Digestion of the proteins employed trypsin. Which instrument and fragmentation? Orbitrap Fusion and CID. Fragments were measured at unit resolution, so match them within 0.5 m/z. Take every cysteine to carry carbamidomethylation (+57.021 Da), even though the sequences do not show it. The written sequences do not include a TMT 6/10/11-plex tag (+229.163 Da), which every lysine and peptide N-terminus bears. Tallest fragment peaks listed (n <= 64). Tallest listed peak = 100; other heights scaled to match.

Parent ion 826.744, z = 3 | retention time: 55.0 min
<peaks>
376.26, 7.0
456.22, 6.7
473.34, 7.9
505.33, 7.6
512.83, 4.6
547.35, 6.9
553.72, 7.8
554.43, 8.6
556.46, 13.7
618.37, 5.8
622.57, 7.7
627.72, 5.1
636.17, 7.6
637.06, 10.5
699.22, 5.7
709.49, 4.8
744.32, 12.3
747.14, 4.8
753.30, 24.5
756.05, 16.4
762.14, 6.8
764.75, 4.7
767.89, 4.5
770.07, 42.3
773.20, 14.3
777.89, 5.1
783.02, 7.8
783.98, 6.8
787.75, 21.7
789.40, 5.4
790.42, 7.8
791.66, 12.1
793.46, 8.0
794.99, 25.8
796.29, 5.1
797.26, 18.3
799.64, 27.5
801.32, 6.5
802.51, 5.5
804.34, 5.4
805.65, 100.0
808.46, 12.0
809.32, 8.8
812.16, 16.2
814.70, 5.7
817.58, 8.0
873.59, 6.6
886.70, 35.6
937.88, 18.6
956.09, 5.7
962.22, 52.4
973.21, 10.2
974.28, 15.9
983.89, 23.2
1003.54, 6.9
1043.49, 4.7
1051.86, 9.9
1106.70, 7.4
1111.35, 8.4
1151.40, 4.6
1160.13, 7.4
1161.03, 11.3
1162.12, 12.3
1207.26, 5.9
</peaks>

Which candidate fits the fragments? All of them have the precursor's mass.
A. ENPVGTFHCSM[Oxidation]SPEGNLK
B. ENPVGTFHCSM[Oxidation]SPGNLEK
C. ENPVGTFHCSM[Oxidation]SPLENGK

Option: B; peptide: ENPVGTFHCSM[Oxidation]SPGNLEK. The number of matched b and y ions is 14 for A, 17 for B and 15 for C.

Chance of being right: 99%
Peak assignments: y1 +K 376.26, y2 +E 505.33, y3 +L 618.37, y5 +GN 789.40, y6 +P 886.70, y7 +S 973.21, y15^3+ 637.06, y16^2+ +P 1003.54, b7 974.28, b8 +H 1111.35, b8^2+ 556.46, b9^2+ +C 636.17, b12^2+ +SM[Oxidation]S 797.26, b12-H2O^2+ 787.75, b11^2+ or y11^2+ 753.30